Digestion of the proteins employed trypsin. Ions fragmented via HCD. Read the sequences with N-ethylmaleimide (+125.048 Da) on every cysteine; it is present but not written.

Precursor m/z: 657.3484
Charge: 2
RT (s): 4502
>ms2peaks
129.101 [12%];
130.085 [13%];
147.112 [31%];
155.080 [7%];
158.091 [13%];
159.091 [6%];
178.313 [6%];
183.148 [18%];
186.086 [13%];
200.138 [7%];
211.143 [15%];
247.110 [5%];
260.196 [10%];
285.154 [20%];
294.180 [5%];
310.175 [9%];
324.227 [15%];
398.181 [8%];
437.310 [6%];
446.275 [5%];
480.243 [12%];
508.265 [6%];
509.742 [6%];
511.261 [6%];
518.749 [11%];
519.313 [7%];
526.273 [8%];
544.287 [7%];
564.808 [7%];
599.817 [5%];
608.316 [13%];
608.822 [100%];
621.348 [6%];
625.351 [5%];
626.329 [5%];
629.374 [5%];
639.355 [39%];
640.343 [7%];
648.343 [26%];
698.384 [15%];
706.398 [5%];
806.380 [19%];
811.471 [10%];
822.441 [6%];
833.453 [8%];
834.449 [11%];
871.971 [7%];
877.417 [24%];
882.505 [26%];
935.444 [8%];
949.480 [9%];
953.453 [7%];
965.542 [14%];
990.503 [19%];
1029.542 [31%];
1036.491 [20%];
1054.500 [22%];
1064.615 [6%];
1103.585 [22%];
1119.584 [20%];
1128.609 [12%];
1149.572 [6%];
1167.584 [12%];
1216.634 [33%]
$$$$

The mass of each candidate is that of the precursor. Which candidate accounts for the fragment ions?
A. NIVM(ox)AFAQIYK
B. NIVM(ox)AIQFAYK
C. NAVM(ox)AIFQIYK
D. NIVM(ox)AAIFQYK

Option C. Ion types: b and y; matched: 3 for A, 3 for B, 11 for C and 4 for D.

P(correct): 99%
Identified fragments:
147.112,y1
310.175,y2
698.384,y5
811.471,y6
882.505,y7
1029.542,y8
1128.609,y9
564.808,y9^2
186.086,b2
285.154,b3
1167.584,b10
129.101,y1-18
130.085,y1-17
965.542,y8-64
1064.615,y9-64
1103.585,b10-64
1149.572,b10-18
158.091,a2
625.351,p-64^2
648.343,p-18^2